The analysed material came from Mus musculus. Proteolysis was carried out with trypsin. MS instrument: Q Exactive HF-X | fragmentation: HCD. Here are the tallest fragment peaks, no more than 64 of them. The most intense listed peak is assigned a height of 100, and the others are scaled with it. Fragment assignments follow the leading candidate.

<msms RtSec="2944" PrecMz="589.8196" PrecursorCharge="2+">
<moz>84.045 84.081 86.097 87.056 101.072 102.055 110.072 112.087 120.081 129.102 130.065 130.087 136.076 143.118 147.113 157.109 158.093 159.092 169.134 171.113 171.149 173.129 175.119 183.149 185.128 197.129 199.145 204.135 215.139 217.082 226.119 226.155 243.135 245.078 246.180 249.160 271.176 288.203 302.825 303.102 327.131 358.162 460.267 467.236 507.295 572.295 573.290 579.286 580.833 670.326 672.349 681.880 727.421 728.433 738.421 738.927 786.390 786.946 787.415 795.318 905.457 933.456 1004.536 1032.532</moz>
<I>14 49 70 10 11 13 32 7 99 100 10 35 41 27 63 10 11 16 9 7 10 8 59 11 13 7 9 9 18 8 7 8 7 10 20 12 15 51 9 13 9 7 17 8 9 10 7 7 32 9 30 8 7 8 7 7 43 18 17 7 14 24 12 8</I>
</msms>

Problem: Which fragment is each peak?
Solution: 147.113 is y1, 246.180 is y2, 507.295 is y4, 460.267 is b4, 672.349 is b6, 786.390 is b7, 933.456 is b8, 467.236 is b8++, 1032.532 is b9, 129.102 is y1-H2O, 130.087 is y1-NH3, 1004.536 is y9-H2O, 327.131 is internal PDN, 84.081 is imm K-NH3, 87.056 is imm N, 112.087 is imm R-NH3, 120.081 is imm F

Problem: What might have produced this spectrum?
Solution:
- RGVFPDNFVK, firm

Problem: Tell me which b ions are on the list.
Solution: b4, b6, b7, b8 and b9.

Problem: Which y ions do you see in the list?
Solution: y1, y2 and y4.

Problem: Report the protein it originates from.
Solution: SH3 domain-containing kinase-binding protein 1 (Sh3kbp1, Q8R550), residues 359 to 368.